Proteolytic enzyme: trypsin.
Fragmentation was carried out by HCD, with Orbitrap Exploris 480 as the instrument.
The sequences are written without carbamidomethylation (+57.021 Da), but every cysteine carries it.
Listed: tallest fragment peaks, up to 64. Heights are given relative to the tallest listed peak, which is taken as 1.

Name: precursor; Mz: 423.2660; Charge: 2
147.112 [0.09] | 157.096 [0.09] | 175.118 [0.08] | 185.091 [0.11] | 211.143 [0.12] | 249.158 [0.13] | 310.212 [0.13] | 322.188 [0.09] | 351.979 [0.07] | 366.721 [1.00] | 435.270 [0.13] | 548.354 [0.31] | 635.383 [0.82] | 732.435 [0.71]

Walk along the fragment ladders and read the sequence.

The precursor at m/z 423.2660, charge 2+, has a neutral mass of 844.517 Da.

y ladder, starting at 19.018 for water plus a proton, read from the C-terminus:
y1 175.118: +156.100 = R
y2 322.188: +147.070 = F
y3 435.270: +113.082 = L/I
y4 548.354: +113.084 = L/I
y5 635.383: +87.029 = S
y6 732.435: +97.052 = P
MH+ exceeds the last y ion by 113.09, corresponding to L/I

Match = IPSLLFR, mass (calc.) = 844.517 Da. The masses do not tell L from I, so that choice is not read from the ladders.

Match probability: 99%
Fragment matches: 157.096 [internal PS-CO], 175.118 [y1], 185.091 [internal PS], 211.143 [b2], 322.188 [y2], 366.721 [y6²⁺], 435.270 [y3], 548.354 [y4], 635.383 [y5], 732.435 [y6]